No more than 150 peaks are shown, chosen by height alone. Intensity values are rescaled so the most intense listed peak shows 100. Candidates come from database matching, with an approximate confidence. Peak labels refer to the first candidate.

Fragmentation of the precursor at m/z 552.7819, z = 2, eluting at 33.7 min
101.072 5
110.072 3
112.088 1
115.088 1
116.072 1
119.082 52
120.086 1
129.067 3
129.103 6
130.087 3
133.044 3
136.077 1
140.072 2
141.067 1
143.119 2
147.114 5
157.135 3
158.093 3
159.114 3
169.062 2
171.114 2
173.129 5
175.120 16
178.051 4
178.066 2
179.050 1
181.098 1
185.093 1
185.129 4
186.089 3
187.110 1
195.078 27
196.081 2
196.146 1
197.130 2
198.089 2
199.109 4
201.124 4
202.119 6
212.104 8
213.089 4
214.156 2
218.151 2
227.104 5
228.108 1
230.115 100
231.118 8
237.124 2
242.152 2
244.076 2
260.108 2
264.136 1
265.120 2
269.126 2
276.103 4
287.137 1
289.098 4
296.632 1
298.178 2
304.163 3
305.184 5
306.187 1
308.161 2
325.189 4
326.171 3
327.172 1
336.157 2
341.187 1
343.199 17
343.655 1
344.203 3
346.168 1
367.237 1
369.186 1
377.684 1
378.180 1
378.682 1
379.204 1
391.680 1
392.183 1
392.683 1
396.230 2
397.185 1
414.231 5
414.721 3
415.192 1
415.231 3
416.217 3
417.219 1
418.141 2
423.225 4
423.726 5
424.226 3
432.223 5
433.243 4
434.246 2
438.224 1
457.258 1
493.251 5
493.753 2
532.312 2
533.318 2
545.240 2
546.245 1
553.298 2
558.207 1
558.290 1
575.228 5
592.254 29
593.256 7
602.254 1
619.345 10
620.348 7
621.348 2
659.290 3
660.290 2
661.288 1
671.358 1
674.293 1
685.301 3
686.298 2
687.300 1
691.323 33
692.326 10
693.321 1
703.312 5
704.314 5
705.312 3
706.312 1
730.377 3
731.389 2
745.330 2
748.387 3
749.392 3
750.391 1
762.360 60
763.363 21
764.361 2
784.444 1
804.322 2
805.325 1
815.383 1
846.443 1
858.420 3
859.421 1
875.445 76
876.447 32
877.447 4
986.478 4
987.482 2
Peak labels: [(175.120, "y1 +R"), (304.163, "y2 +Q[Deamidated]"), (432.223, "y3 +Q"), (592.254, "y4 +C[Carbamidomethyl]"), (296.632, "y4++"), (691.323, "y5 +V"), (346.168, "y5++"), (762.360, "y6 +A"), (875.445, "y7 +L"), (438.224, "y7++"), (230.115, "b2 +TQ"), (343.199, "b3 +L"), (158.093, "y1-NH3"), (287.137, "y2-NH3"), (415.192, "y3-NH3"), (575.228, "y4-NH3"), (674.293, "y5-NH3"), (745.330, "y6-NH3"), (858.420, "y7-NH3"), (986.478, "y8-NH3"), (212.104, "b2-H2O"), (213.089, "b2-NH3"), (325.189, "b3-H2O"), (326.171, "b3-NH3"), (396.230, "b4-H2O"), (202.119, "a2"), (143.119, "int. AV-CO"), (157.135, "int. LA-CO"), (171.114, "int. AV"), (185.129, "int. LA"), (214.156, "int. QL-CO"), (242.152, "int. QL"), (260.108, "int. VC[Carbamidomethyl]"), (289.098, "int. C[Carbamidomethyl]Q"), (418.141, "int. C[Carbamidomethyl]QQ[Deamidated]"), (101.072, "imm. Q"), (112.088, "imm. R-NH3"), (133.044, "imm. C(cam)"), (231.118, "b2 iso1"), (327.172, "b3-NH3 iso1"), (344.203, "b3 iso1"), (593.256, "y4 iso1"), (692.326, "y5 iso1"), (763.363, "y6 iso1"), (764.361, "y6 iso2"), (859.421, "y7-NH3 iso1"), (876.447, "y7 iso1"), (877.447, "y7 iso2"), (987.482, "y8-NH3 iso1")]
Top hit: TQLAVC[Carbamidomethyl]QQ[Deamidated]R
Confidence in the match: firm
Modifications: carbamidomethylation on C6 and deamidation on Q8
Formula: C44H77N15O16S
Error: +9.0 ppm
Share of listed intensity explained: 62%
Backbone bonds with an ion: 7 of 8
Organism: Homo sapiens
Measured neutral mass: 1103.549 Da

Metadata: Species of origin: Homo sapiens. Recorded for this sample: method: Q Exactive, LC-MS/MS. The protease used was trypsin. MS2 fragmentation method: HCD.